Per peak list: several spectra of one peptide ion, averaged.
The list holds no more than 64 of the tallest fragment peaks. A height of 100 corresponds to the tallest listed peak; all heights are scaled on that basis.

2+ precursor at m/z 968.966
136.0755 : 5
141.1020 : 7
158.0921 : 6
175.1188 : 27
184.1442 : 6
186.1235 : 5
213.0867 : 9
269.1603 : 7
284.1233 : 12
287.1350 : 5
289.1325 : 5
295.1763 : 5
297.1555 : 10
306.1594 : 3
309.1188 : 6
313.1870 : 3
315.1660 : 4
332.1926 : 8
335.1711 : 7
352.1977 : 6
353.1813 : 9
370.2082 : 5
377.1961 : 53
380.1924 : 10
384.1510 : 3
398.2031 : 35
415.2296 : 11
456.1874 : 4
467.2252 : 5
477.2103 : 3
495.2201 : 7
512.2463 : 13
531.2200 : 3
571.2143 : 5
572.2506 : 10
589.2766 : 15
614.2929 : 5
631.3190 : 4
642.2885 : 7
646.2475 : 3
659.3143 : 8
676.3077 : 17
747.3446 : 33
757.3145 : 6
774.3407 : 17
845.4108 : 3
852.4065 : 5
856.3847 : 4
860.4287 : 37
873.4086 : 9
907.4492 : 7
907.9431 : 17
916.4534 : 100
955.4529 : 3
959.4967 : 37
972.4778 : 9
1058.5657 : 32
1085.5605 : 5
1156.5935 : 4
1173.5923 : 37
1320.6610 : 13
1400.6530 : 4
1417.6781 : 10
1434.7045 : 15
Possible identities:
  KGEM[+57.0215]NFDVVIASPDAMR: 70%
  [+57.0215]-KGEMNFDVVIASPDAMR: 25%
From protein: Large ribosomal subunit protein uL1 (rplA, P0A7L0)
Interpreted peaks, assuming the first: 175.1188 y1; 306.1594 y2; 377.1961 y3; 589.2766 y5; 676.3077 y6; 747.3446 y7; 860.4287 y8; 959.4967 y9; 1058.5657 y10; 1173.5923 y11; 1320.6610 y12; 1434.7045 y13; 186.1235 b2; 315.1660 b3; 631.3190 b11++; 158.0921 y1-NH3; 289.1325 y2-NH3; 572.2506 y5-NH3; 1417.6781 y13-NH3; 297.1555 b3-H2O; 213.0867 int PD; 284.1233 int PDA

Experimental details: The material is from Escherichia coli. Fragmentation type: HCD.